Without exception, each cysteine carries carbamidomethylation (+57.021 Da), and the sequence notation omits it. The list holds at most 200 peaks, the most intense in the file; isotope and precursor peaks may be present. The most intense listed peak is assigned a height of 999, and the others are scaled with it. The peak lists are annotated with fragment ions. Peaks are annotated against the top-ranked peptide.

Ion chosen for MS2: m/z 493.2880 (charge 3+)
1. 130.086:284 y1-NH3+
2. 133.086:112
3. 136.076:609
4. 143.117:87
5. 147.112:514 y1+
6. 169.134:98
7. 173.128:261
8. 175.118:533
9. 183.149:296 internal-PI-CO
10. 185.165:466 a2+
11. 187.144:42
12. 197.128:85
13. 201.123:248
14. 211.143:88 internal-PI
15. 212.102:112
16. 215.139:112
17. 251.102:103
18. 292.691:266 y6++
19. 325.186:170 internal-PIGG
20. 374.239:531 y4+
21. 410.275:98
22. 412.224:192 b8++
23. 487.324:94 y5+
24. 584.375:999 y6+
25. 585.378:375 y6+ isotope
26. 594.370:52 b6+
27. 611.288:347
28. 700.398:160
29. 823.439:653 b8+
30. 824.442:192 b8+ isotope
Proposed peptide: LVRAPGNDAPIGGLK
ID confidence: fairly confident
Close rivals: -
Modifications: none | Share of listed intensity explained: 63% | Measured neutral mass: 1476.842 Da | Order not shown by the fragments: L1-G6, N7-D8, G12-L14

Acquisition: Enzymatic digestion was performed using trypsin. For these measurements the instrument was Q Exactive.